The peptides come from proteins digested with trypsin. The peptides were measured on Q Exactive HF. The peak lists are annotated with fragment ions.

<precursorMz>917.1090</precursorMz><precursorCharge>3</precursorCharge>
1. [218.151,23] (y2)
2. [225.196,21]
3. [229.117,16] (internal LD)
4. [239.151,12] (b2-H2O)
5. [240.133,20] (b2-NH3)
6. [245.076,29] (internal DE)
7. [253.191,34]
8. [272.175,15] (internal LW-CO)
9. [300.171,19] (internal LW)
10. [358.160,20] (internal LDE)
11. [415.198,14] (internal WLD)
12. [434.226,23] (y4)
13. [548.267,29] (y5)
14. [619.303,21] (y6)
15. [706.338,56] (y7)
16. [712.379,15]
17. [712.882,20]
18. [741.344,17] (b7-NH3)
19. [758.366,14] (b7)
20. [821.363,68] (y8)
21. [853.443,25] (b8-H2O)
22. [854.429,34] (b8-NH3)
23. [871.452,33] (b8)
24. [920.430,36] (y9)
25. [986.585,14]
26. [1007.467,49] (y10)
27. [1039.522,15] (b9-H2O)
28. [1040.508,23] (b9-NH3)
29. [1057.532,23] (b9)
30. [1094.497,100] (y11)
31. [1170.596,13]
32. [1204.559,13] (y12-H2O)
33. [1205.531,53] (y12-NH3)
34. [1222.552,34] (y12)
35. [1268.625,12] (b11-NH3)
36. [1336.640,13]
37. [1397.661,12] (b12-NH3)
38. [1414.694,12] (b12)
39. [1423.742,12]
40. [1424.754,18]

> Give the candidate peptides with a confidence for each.
QKVDSAELWLDEIQSSVDSANSEAK
Match confidence: confident

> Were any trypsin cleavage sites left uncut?
No cut occurred after K2, so the count is 1.